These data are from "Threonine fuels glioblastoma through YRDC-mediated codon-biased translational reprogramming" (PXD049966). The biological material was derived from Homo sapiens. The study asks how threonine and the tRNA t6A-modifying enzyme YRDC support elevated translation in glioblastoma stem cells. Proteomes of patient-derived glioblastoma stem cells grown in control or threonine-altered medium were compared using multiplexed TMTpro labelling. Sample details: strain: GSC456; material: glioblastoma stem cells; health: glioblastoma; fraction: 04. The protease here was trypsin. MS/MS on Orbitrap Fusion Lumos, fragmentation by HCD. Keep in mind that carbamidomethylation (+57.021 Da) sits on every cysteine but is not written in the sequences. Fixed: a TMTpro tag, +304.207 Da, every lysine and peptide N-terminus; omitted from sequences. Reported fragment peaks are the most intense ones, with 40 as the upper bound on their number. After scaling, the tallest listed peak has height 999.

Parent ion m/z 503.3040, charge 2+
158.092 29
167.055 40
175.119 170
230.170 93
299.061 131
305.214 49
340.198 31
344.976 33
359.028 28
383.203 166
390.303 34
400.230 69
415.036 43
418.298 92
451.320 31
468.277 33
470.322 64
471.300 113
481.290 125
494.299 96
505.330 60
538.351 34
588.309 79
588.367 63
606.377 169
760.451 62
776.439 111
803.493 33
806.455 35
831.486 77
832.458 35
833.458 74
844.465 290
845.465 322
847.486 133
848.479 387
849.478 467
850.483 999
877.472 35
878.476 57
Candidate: LSTPGAR (98%)
Elemental formula: C37[13C]7H77N11[15N]2O13; Calculated mass: 1004.5939 Da; Intensity explained: 25%; Cleavages seen: 5 of 6; Species: Homo sapiens; Residues the ladder does not order: P4-G5
Ion assignments: 158.092 y1-NH3, 175.119 y1, 305.214 intact tag, 383.203 y4-NH3, 390.303 a1, 400.230 y4, 418.298 b1, 494.299 parent-H2O++, 505.330 b2, 588.309 y6, 588.367 b3-H2O, 606.377 b3, 760.451 b5, 803.493 a6, 831.486 b6